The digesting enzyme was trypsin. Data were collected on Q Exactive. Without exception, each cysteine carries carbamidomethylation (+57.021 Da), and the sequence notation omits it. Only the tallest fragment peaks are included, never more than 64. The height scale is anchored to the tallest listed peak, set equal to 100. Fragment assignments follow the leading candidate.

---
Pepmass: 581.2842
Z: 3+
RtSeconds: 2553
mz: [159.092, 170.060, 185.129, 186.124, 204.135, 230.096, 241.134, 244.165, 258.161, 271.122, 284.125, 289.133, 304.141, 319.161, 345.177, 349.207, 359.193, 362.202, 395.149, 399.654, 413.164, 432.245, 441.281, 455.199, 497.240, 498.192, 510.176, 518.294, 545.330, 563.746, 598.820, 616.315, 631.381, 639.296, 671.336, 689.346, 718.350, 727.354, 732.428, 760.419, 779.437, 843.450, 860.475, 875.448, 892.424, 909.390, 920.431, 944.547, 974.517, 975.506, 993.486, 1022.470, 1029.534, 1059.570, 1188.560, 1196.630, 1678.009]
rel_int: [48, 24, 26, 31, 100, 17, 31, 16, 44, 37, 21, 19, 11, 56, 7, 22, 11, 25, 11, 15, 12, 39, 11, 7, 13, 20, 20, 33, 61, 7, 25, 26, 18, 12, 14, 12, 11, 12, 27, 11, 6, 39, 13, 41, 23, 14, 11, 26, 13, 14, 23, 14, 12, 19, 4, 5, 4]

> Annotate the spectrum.
204.135 (y2 +GK), 319.161 (y3 +D), 432.245 (y4 +L), 545.330 (y5 +L), 944.547 (y10), 1059.570 (y11 +N[Deamidated]), 1196.630 (y12 +H), 598.820 (y12^2), 727.354 (y14^2 +PC), 289.133 (b2 +CK), 399.654 (b6^2), 563.746 (b10^2), 186.124 (y2-H2O), 718.350 (y14-H2O^2), 271.122 (b2-H2O), 498.192 (b9-H2O^2), 395.149 (internal-PCH), 510.176 (internal-PCHN[Deamidated])

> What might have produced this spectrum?
* CKPCHN[Deamidated]GGTLALLDGK 99%